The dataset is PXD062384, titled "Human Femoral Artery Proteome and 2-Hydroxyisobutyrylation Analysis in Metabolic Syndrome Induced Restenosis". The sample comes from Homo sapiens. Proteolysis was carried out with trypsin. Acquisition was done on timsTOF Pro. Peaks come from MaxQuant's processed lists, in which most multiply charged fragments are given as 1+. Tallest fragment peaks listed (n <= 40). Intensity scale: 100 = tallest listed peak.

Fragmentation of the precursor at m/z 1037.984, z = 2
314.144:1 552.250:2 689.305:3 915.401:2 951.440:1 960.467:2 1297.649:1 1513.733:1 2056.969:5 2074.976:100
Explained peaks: 2074.976 is prec, 689.305 is y6, 552.250 is y5, 960.467 is b18++, 915.401 is b8, 1513.733 is y14, 314.144 is y3, 951.440 is b18-H2O++, 1297.649 is y12
Match: YGNQVSEHTLGTVHTHSAH
Confidence: 0.90
Mods: none
Calculated monoisotopic mass: 2073.9617 Da
Share of listed intensity explained: 95%
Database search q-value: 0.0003
Protein's organism: Homo sapiens
Observed mass: 2073.953 Da
Residues the ladder does not order: Y1-V5, S6-E7, T9-V13, T15-H16, S17-A18